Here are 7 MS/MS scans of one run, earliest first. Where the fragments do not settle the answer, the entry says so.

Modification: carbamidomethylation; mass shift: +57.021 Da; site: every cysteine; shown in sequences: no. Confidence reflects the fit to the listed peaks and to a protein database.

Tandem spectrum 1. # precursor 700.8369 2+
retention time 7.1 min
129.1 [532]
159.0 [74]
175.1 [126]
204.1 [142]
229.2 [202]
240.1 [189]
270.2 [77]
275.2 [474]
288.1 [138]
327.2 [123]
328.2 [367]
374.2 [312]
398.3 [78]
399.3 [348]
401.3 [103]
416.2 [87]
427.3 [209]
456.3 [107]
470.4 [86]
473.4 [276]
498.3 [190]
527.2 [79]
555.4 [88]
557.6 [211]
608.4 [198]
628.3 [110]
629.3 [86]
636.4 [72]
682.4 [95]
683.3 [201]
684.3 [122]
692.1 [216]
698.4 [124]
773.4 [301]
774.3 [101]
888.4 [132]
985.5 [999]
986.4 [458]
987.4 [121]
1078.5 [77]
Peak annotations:
y1+ +R 175.1
y3+ +PE 401.3
y5+ +VE 629.3
y7+ +GS 773.4
y8+ +N(deam) 888.4
y9+ +P 985.5
y10++ +K 557.6
b2+ +TG 159.0
b3+ +E 288.1
b4+ +K 416.2
b6+ +PN(deam) 628.3
y6-H2O+ 698.4
b3-H2O+ 270.2
b4-H2O+ 398.3
b4-NH3+ 399.3
p-H2O++ 692.1
y7+ isotope 774.3
y9+ isotope 986.4
Peptide call: TGEKPN(deam)GSVEPER - firm
Precursor error: +0.9 ppm
Bond coverage: 8 of 12
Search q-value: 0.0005

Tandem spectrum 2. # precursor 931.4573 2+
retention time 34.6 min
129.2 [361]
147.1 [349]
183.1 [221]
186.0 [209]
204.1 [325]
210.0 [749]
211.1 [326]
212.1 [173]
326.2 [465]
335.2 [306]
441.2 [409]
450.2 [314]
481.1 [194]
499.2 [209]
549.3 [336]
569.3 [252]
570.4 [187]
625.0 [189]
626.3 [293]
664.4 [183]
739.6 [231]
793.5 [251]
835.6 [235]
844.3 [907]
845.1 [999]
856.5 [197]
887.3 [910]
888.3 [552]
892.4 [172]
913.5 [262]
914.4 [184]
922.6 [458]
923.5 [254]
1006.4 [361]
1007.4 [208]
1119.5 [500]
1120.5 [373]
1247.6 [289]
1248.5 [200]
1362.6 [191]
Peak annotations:
y1+ +K 147.1
y3+ +ST 335.2
y4+ +D 450.2
y5+ +V 549.3
y6+ +D 664.4
y7+ +E 793.5
y8+ +V 892.4
y9+ +N 1006.4
y10+ +L 1119.5
y11+ +K 1247.6
y12+ +N(deam) 1362.6
y13++ +D 739.6
y15++ +PL 844.3
b8+ 856.5
y1-H2O+ 129.2
y15-H2O++ 835.6
p-H2O++ 922.6
y9+ isotope 1007.4
y10+ isotope 1120.5
y11+ isotope 1248.5
Peptide call: SSPLDN(deam)KLNVEDVDSTK - good
Precursor error: +2.6 ppm
Bond coverage: 13 of 16
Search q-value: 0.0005

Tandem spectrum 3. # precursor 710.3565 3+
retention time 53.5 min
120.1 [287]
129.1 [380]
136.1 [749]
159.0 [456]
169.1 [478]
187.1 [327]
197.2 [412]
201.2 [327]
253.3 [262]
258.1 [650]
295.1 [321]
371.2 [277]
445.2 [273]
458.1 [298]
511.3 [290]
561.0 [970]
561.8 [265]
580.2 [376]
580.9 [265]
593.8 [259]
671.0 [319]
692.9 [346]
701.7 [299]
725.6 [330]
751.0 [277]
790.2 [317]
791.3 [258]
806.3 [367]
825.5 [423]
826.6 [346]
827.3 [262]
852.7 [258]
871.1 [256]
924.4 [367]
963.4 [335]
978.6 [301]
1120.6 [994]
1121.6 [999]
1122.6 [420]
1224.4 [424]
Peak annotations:
y4+ 445.2
y7+ +GWH 825.5
y8+ +V 924.4
y10+ +PV 1120.6
y10++ 561.0
y12++ +GY 671.0
y15++ +AQ(deam)L 827.3
y16++ +S 871.1
b2+ +EG 187.1
b3+ +A 258.1
y1-H2O+ 129.1
b4-H2O+ 371.2
b5-H2O+ 458.1
Y immonium 136.1
Peptide call: EGAMSAQ(deam)LGYPVVGWHIANK - tentative or EGAMSAQLGYPVVGWHIANK picked at isotope +1 - speculative
The 1 Da shift has two readings: isotope or deamidation.

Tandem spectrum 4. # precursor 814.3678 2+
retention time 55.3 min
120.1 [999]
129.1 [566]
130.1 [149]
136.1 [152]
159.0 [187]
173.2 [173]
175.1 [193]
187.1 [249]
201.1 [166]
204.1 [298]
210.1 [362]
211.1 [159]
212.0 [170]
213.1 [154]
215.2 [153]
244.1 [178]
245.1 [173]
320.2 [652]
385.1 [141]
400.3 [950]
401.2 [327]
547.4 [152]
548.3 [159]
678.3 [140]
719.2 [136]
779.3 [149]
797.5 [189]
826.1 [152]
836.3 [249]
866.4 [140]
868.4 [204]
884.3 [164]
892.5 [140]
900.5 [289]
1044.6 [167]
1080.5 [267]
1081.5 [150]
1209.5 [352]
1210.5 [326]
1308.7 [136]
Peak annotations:
y2+ +GK 204.1
y4+ +PV 400.3
y5+ +F 547.4
y6+ +M 678.3
y7+ +T 779.3
y8+ +G 836.3
y10+ +DE 1080.5
y11+ +Q(deam) 1209.5
y12+ +V 1308.7
b2+ +DG 173.2
b3+ +F 320.2
b5+ +VQ(deam) 548.3
y1-H2O+ 129.1
y2-NH3+ 187.1
F immonium 120.1
y4+ isotope 401.2
y11+ isotope 1210.5
Peptide call: DGFVQ(deam)DEGTMFPVGK - firm
Precursor error: -1.6 ppm
Bond coverage: 10 of 14
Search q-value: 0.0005

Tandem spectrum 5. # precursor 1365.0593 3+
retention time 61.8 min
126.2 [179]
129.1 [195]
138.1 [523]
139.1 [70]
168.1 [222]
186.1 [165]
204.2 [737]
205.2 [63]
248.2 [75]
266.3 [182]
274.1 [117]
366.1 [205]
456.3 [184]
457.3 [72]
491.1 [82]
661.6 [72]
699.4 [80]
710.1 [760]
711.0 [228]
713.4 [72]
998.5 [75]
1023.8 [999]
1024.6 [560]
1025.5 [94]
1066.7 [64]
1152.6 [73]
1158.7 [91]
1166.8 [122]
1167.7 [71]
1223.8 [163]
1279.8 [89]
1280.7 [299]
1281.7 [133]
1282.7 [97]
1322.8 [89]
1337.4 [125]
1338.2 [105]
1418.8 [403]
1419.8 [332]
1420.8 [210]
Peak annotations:
y4+ 456.3
y6+ +KD 699.4
y9+ +ALD 998.5
y12++ +PLI 661.6
y13+ +P 1418.8
y13++ 710.1
b2+ +HK 266.3
b9+ 1152.6
b18++ 1066.7
b20++ +TV 1166.8
b22++ +LL 1279.8
b23++ +D 1337.4
b2-H2O+ 248.2
y4+ isotope 457.3
y13+ isotope 1419.8
Peptide call: HKPWLEPTYHGIVTENDNTVLLDPPLIALDKDAPLR picked at isotope +2 - fair or HKPWLEPTYHGIVTENDN(deam)TVLLDPPLIALDKDAPLR picked at isotope +1 - speculative or HKPWLEPTYHGIVTEN(deam)DNTVLLDPPLIALDKDAPLR picked at isotope +1 - speculative
The 1 Da shift has two readings: isotope or deamidation.

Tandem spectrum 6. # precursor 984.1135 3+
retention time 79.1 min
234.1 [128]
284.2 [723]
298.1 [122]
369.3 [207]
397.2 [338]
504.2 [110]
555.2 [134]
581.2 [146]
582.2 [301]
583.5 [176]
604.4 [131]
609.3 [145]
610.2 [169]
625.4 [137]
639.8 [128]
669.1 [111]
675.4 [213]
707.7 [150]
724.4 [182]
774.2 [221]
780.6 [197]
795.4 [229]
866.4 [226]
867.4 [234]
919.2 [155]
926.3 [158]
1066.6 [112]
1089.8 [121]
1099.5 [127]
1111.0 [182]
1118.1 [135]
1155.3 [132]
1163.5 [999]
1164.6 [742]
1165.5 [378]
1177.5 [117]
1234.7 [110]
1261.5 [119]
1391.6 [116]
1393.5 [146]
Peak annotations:
y11++ 675.4
y16++ 919.2
b17+++ 610.2
y10-NH3+ 1261.5
Peptide call: CPPPPRTLPPGACQAARCQADSECPR picked at isotope +1 - tentative or CPPPPRTLPPGACQ(deam)AARCQADSECPR - speculative
The 1 Da shift has two readings: isotope or deamidation.

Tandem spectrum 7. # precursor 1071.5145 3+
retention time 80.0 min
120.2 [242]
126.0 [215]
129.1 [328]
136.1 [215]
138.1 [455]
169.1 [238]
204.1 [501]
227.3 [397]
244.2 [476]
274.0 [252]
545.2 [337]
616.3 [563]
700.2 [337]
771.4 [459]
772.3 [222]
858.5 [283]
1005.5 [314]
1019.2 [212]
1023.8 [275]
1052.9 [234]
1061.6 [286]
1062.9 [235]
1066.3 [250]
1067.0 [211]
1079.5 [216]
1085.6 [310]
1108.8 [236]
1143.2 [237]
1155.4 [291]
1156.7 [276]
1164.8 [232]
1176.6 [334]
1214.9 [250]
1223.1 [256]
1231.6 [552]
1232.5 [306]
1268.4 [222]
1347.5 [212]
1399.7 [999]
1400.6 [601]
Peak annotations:
y5+ 545.2
y7+ +PE 771.4
y8+ +S 858.5
y9+ +F 1005.5
y11+ +PE 1231.6
y11++ 616.3
y13+ +PA 1399.7
b2+ +WS 274.0
F immonium 120.2
y7+ isotope 772.3
y11+ isotope 1232.5
y13+ isotope 1400.6
Peptide call: WSGDSAPVELILSDETLPAPEFSPEPESGR - good
Precursor error: +0.6 ppm
Bond coverage: 7 of 29
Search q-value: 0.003

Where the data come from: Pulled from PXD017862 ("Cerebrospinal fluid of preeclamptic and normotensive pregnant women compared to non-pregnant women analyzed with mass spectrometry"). The sample was obtained from Homo sapiens. The study asks whether pregnancy-related proteins in cerebrospinal fluid are associated with preeclampsia. CSF collected at spinal anesthesia from preeclamptic women, normotensive pregnant women and non-pregnant women was compared by label-free proteomics. Sample details: material: cerebrospinal fluid. Digested with trypsin. Fragmentation was carried out by HCD, with Orbitrap Fusion Lumos as the instrument. Fragment m/z values are accurate only to about 0.5.